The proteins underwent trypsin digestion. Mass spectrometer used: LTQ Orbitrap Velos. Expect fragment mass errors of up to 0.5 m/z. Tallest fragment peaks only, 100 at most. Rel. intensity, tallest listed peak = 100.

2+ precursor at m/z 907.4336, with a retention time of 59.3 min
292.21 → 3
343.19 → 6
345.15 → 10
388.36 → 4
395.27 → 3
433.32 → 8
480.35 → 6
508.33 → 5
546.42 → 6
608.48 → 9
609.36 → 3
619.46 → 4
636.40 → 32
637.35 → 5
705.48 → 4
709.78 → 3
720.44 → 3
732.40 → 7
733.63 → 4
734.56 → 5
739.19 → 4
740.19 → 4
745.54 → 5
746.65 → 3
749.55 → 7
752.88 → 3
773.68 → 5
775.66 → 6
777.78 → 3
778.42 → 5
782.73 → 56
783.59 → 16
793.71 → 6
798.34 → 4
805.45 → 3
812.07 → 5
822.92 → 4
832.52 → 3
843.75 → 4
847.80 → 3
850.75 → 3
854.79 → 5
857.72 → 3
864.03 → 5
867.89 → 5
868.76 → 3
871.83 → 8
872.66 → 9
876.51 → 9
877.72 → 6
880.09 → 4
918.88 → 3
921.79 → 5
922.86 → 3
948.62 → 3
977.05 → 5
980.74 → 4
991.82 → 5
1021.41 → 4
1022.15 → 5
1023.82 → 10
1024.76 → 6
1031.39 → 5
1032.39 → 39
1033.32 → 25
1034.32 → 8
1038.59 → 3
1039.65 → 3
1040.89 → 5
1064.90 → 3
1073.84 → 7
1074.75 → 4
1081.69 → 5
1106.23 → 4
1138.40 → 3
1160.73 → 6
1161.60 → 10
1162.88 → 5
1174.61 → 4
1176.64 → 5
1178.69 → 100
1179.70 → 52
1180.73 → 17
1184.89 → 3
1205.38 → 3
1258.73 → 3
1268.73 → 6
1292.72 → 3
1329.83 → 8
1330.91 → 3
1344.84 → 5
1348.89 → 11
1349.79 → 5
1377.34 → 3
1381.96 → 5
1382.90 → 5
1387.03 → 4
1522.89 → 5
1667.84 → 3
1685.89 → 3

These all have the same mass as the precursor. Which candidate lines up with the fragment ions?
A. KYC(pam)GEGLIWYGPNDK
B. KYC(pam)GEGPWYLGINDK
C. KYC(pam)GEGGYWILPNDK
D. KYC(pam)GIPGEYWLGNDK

Best fit: D

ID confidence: very likely, 85%
Matched peaks:
mz,ion
292.21,b2
433.32,y4
546.42,y5
608.48,a5
619.46,b5-NH3
636.40,b5
637.35,b5 M+1
705.48,a6
732.40,y6
1081.69,y9
1160.73,y10-H2O
1161.60,y10-NH3
1178.69,y10
1179.70,y10 M+1
1268.73,b10
1348.89,y12
1349.79,y12 M+1
1381.96,b11
1382.90,b11 M+1
1522.89,y13
1685.89,y14